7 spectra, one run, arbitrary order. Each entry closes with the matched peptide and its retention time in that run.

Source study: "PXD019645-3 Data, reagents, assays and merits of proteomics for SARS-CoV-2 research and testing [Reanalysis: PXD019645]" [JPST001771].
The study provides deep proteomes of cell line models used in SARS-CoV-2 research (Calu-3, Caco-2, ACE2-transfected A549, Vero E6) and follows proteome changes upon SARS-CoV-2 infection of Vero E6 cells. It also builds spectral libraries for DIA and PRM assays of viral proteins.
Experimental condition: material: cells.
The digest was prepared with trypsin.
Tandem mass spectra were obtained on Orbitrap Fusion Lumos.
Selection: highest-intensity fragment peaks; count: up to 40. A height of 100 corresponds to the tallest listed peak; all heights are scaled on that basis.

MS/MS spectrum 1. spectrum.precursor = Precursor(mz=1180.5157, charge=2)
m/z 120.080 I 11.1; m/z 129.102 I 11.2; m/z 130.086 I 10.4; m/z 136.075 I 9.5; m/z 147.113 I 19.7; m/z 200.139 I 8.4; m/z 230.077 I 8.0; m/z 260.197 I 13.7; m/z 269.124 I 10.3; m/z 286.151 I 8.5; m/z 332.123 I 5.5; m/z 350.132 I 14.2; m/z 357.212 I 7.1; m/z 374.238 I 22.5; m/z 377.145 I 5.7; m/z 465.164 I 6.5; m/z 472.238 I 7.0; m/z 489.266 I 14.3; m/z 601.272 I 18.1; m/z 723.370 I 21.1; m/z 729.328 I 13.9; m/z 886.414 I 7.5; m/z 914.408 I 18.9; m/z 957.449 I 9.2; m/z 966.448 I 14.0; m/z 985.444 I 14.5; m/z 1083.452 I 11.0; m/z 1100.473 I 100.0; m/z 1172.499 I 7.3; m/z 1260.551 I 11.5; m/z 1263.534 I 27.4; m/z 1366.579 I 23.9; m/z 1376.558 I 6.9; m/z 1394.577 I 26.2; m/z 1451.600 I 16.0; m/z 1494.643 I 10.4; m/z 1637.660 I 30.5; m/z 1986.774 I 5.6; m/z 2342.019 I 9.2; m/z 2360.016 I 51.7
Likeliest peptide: ERWEQGQADYMGADSFDNIK (confidence 0.99)
Peaks accounted for:
120.080 immonium F
129.102 y1-H2O
130.086 y1-NH3
136.075 immonium Y
147.113 y1
230.077 internal DN
260.197 y2
269.124 b2-NH3
286.151 b2
350.132 internal ADY
357.212 y3-NH3
374.238 y3
377.145 internal FDN
465.164 internal DSFD
489.266 y4
601.272 b4
723.370 y6
729.328 b5
886.414 a7
914.408 b7
957.449 a8
966.448 y9
985.444 b8
1083.452 b9-NH3
1100.473 b9
1260.551 y11
1263.534 b10
1366.579 a11
1376.558 b11-H2O
1394.577 b11
1451.600 b12
1637.660 b14
1986.774 b17
2360.016 p
tR = 10.2 min

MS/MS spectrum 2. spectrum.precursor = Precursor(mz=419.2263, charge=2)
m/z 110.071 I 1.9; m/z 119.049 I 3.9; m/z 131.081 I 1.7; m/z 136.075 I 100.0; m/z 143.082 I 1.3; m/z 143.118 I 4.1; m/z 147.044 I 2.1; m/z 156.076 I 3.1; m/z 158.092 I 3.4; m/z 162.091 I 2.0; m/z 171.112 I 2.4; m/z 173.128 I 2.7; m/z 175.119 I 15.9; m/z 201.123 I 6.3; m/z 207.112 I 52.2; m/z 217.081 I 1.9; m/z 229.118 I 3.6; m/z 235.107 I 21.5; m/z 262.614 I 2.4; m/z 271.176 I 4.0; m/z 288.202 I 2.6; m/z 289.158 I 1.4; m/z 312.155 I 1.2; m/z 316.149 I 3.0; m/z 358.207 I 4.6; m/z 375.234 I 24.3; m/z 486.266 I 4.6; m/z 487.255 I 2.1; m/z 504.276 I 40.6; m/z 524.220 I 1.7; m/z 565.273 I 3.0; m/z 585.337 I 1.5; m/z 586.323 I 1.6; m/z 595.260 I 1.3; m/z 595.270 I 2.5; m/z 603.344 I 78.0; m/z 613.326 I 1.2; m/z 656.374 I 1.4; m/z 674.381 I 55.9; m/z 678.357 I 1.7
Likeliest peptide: YAVESIR (confidence 0.99)
Peaks accounted for:
136.075 immonium Y
143.118 internal AV-CO
158.092 y1-NH3
171.112 internal AV
173.128 internal SI-CO
175.119 y1
201.123 internal SI
207.112 a2
217.081 internal ES
229.118 internal VE
235.107 b2
271.176 y2-NH3
288.202 y2
316.149 internal VES
358.207 y3-NH3
375.234 y3
486.266 y4-H2O
487.255 y4-NH3
504.276 y4
585.337 y5-H2O
586.323 y5-NH3
603.344 y5
656.374 y6-H2O
674.381 y6
tR = 5.9 min

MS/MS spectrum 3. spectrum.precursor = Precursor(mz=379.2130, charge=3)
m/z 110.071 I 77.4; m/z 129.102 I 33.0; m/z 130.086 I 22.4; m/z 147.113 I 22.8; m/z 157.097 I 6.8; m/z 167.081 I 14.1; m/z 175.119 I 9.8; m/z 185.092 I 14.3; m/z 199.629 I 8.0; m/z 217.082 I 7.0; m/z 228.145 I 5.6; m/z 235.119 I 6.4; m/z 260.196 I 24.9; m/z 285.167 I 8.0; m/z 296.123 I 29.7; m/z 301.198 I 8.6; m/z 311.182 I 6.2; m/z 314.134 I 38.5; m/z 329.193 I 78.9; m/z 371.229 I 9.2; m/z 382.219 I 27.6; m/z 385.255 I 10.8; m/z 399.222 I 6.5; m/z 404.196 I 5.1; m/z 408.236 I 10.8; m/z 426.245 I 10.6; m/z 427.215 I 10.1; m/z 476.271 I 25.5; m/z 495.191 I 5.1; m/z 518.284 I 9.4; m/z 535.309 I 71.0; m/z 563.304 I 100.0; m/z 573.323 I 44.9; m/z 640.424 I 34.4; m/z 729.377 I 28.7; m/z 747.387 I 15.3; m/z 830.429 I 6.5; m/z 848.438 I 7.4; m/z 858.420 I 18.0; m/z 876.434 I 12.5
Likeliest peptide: RATPHPSELK (confidence 0.99)
Peaks accounted for:
110.071 immonium H
129.102 y1-H2O
130.086 y1-NH3
147.113 y1
157.097 internal PS-CO
167.081 internal PS-H2O
185.092 internal PS
217.082 internal SE
228.145 b2
235.119 internal PH
260.196 y2
296.123 internal PSE-H2O
301.198 a3
311.182 b3-H2O
314.134 internal PSE
329.193 b3
371.229 y3-H2O
408.236 b4-H2O
426.245 b4
427.215 internal PSEL
476.271 y4
535.309 a5
563.304 b5
573.323 y5
729.377 b7-H2O
747.387 b7
848.438 a8
858.420 b8-H2O
876.434 b8
tR = 2.6 min

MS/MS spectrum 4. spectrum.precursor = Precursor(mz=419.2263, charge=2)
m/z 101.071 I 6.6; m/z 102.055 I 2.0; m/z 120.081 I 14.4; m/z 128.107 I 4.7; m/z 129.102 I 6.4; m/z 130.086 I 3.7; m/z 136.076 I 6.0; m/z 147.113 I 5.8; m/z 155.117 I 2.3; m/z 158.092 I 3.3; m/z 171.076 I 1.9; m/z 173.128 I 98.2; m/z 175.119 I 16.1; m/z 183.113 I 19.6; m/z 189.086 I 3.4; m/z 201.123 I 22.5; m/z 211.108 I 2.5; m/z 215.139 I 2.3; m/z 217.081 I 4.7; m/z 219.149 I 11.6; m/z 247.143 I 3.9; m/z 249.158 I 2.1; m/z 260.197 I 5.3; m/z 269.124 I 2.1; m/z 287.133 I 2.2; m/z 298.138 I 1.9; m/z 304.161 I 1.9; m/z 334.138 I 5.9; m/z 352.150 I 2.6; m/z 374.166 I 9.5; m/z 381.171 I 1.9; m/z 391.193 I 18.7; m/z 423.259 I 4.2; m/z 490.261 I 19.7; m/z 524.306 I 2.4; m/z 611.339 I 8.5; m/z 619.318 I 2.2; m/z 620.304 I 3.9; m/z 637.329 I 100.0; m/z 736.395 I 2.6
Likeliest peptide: TVFVSER (confidence 0.99)
Peaks accounted for:
102.055 immonium E
120.081 immonium F
158.092 y1-NH3
173.128 a2
175.119 y1
183.113 b2-H2O
189.086 internal SE-CO
201.123 b2
217.081 internal SE
219.149 internal VF-CO
247.143 internal VF
287.133 y2-NH3
304.161 y2
374.166 y3-NH3
391.193 y3
490.261 y4
619.318 y5-H2O
620.304 y5-NH3
637.329 y5
736.395 y6
tR = 5.6 min

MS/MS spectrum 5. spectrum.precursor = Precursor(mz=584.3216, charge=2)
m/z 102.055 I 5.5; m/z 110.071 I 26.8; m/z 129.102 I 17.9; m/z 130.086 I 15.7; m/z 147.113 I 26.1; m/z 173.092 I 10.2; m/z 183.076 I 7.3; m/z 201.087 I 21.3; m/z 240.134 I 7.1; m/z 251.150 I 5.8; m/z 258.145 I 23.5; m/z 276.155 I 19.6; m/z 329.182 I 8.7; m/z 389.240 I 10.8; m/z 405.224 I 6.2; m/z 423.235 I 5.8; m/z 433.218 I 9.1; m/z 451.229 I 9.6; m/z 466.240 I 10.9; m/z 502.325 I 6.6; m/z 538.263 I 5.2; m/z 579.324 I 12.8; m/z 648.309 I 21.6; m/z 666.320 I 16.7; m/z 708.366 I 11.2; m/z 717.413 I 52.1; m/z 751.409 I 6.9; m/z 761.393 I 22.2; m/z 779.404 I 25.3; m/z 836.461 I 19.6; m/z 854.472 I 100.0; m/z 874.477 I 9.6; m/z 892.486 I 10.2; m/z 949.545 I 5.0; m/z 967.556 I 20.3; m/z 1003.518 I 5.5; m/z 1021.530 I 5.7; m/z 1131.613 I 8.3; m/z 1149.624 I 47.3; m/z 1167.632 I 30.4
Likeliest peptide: EAIHSQLLEK (confidence 0.99)
Peaks accounted for:
102.055 a1
110.071 immonium H
129.102 y1-H2O
130.086 y1-NH3
147.113 y1
173.092 a2
183.076 b2-H2O
201.087 b2
251.150 internal IH
258.145 y2-H2O
276.155 y2
329.182 internal SQL
389.240 y3
423.235 a4
433.218 b4-H2O
451.229 b4
466.240 internal IHSQ
502.325 y4
538.263 b5
648.309 b6-H2O
666.320 b6
717.413 y6
751.409 a7
761.393 b7-H2O
779.404 b7
836.461 y7-H2O
854.472 y7
874.477 b8-H2O
892.486 b8
949.545 y8-H2O
967.556 y8
1003.518 b9-H2O
1021.530 b9
1167.632 p
tR = 5.5 min

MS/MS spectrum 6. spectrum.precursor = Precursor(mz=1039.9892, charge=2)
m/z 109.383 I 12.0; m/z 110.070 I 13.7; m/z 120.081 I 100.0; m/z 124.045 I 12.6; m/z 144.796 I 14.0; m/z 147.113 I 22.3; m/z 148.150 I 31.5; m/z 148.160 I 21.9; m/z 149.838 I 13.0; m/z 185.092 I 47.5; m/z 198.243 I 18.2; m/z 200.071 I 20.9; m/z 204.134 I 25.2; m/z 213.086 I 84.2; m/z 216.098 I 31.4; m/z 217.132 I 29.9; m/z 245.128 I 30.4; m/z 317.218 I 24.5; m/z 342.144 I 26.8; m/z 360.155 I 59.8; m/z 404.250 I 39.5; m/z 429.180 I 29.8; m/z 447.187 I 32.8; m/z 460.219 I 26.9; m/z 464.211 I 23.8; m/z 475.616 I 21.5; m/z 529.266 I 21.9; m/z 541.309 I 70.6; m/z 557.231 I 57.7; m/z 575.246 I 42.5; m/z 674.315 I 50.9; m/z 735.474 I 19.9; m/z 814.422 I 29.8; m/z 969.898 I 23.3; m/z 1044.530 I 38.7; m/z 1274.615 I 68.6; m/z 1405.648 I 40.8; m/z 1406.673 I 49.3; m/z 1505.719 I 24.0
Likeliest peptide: DPFSQVMTEMVC[Carbamidomethyl]LHSLGK (confidence 0.99)
Peaks accounted for:
110.070 immonium H
120.081 immonium F
147.113 y1
185.092 a2
204.134 y2
213.086 b2
216.098 internal SQ
217.132 internal PF-CO
245.128 internal PF
317.218 y3
342.144 b3-H2O
360.155 b3
404.250 y4
429.180 b4-H2O
447.187 b4
460.219 internal PFSQ
541.309 y5
557.231 b5-H2O
575.246 b5
674.315 b6
814.422 y7
1044.530 y9
1274.615 y11
tR = 16.3 min

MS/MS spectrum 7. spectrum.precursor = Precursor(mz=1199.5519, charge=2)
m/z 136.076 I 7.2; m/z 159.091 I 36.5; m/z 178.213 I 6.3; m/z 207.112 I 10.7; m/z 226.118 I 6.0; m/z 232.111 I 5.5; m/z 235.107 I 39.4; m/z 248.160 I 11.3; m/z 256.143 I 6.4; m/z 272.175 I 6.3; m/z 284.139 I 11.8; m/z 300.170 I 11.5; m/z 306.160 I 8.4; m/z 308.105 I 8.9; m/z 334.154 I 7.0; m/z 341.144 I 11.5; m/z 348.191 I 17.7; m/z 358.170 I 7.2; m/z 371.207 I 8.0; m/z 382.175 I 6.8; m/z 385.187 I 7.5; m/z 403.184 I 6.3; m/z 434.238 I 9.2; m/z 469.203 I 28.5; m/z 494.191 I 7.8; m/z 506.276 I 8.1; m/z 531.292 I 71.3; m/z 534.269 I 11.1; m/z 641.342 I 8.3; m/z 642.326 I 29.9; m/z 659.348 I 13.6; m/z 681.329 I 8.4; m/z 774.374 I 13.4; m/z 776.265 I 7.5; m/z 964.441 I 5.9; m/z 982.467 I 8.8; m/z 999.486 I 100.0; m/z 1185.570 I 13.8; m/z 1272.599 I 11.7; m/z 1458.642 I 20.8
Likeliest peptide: YALWFC[Carbamidomethyl]VGESWPQDQPWTK (confidence 0.99)
Peaks accounted for:
136.076 immonium Y
159.091 immonium W
207.112 a2
226.118 internal PQ
235.107 b2
248.160 y2
256.143 internal WP-CO
272.175 internal LW-CO
284.139 internal WP
300.170 internal LW
306.160 internal WF-CO
308.105 internal FC[Carbamidomethyl]
334.154 internal WF
341.144 internal PQD
348.191 b3
371.207 internal ALW
385.187 internal PWT
434.238 y3
469.203 internal PQDQ
506.276 a4
531.292 y4
534.269 b4
641.342 y5-H2O
642.326 y5-NH3
659.348 y5
774.374 y6
982.467 y8-NH3
999.486 y8
1185.570 y9
1272.599 y10
tR = 16.3 min